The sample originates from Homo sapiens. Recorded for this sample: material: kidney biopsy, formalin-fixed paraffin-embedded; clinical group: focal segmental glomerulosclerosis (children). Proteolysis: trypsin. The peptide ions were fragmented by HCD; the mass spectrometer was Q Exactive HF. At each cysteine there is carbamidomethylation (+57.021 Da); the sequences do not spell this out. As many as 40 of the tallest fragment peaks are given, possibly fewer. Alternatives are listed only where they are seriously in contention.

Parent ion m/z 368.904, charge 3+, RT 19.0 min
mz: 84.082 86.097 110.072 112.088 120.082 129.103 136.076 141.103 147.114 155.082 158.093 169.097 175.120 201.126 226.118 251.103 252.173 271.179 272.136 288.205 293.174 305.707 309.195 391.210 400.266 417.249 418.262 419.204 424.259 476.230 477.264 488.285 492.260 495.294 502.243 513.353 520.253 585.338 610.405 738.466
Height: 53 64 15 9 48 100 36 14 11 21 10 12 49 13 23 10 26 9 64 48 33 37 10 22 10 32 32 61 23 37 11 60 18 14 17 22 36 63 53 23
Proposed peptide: (+27.99)-LKPGAPLRPK - 75%; LK(+27.99)PGAPLRPK - 10%
Positional isomers that this scan does not fully resolve.
Measured neutral mass: 1103.690 Da
Assignments for the first candidate: imm. K-NH3 84.08 | imm. L/I 86.10 | imm. R-NH3 112.09 | y1-H2O 129.10 | y1 147.11 | PGA internal 226.12 | b2-H2O 252.17 | y5++ 305.71 | y3 400.27 | y8++ 418.26 | b4 424.26 | b5 495.29 | y4 513.35 | y5 610.41 | y7 738.47